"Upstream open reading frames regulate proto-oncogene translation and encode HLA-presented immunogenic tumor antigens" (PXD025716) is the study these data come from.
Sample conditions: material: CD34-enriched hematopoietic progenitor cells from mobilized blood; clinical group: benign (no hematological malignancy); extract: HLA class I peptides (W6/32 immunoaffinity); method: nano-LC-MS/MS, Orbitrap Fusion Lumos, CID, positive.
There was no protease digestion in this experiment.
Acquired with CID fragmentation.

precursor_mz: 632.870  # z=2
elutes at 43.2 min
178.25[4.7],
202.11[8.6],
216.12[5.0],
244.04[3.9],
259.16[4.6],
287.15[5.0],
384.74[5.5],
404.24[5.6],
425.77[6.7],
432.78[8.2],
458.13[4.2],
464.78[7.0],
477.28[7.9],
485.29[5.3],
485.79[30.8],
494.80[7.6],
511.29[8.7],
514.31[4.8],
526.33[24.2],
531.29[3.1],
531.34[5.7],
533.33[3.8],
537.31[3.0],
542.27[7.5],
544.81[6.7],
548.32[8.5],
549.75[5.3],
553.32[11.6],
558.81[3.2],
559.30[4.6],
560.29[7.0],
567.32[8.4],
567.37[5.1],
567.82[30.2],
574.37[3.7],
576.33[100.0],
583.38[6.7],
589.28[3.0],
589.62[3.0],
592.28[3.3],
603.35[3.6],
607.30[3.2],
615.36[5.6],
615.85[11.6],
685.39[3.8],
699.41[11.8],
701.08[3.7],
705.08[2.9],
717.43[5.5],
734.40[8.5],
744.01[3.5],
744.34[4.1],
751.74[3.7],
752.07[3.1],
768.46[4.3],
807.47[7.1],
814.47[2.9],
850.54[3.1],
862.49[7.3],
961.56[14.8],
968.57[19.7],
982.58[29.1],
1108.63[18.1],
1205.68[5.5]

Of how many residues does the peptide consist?
9 residues.

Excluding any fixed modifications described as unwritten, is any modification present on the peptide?
None.

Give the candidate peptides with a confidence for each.
1) RFVKWPRYI (99%)

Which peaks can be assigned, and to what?
b7^2 485.79
y8 1108.63
y7 961.56
b5-H2O 699.41
y5 734.40
y4 548.32
b8^2 567.32
b7-NH3^2 477.28
y6 862.49
b4 531.34
b5 717.43
b2-NH3 287.15
b4-NH3 514.31
b8-NH3^2 558.81
y4-NH3 531.29
b6 814.47

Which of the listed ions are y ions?
y4, y5, y6, y7 and y8.

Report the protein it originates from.
Large ribosomal subunit protein eL8 (RPL7A, P62424), residues 53 to 61.

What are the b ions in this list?
b4, b5, b6, b7 and b8.